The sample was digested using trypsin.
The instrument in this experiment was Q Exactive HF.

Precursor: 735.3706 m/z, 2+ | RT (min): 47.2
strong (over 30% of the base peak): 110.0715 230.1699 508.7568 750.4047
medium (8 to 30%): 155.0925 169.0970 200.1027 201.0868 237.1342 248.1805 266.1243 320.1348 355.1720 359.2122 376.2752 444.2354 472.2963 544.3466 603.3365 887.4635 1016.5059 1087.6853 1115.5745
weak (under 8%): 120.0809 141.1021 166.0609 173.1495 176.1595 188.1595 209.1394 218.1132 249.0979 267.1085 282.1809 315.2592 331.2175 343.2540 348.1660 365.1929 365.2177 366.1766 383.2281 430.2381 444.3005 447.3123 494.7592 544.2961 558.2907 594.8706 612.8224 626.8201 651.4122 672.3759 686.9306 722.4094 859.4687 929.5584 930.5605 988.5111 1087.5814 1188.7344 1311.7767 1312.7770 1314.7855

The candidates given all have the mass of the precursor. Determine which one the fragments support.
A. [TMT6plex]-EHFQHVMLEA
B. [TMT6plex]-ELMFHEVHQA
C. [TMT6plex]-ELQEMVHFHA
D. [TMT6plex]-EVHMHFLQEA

B, peptide [TMT6plex]-ELMFHEVHQA.

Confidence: 99%
Explained peaks:
H immonium	110.0715
F immonium	120.0809
y2-H2O	200.1027
y2-NH3	201.0868
VH-CO internal	209.1394
y2	218.1132
whole tag	230.1699
VH internal	237.1342
HE-H2O internal	249.0979
HQ internal	266.1243
HE internal	267.1085
a1	331.2175
HEV-H2O internal	348.1660
y3	355.1720
b1	359.2122
VHQ internal	365.1929
HEV internal	366.1766
b5 2+	444.2354
a2	444.3005
b2	472.2963
b6 2+	508.7568
b7 2+	558.2907
b3	603.3365
b8 2+	626.8201
a4	722.4094
b4	750.4047
a5	859.4687
b5	887.4635
a6	988.5111
b6	1016.5059
a7	1087.5814
b7	1115.5745